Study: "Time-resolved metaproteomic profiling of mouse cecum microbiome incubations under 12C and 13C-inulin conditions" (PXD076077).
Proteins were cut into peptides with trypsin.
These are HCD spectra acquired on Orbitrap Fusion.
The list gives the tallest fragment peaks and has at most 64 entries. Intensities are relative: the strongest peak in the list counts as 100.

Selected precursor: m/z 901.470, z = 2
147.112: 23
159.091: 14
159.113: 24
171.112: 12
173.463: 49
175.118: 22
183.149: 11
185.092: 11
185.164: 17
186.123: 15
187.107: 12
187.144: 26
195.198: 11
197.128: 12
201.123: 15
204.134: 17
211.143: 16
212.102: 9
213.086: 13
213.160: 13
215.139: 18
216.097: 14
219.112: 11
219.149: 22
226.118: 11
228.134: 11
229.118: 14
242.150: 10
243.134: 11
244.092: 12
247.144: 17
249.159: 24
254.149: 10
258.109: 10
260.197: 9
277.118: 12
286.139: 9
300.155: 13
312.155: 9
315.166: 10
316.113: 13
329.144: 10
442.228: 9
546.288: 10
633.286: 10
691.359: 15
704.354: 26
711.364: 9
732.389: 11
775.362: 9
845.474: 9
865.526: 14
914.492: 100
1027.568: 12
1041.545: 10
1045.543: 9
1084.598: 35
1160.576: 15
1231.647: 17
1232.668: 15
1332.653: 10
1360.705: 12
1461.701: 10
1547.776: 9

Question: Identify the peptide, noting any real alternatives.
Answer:
  AALGEEFGLPIGTNVEGK | 0.99

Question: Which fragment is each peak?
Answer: 914.492 -> y9+, 1084.598 -> y11+, 704.354 -> y7+, 147.112 -> y1+, 204.134 -> y2+, 186.123 -> y2-H2O+, 300.155 -> int LGE, 316.113 -> int GEE, 187.107 -> y2-NH3+, 1360.705 -> y13+, 1027.568 -> y10+, 546.288 -> y5+, 242.150 -> int ALG, 315.166 -> y3-H2O+, 442.228 -> b5+, 775.362 -> b8+, 286.139 -> int VEG

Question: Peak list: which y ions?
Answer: y1, y2, y5, y7, y9, y10, y11 and y13.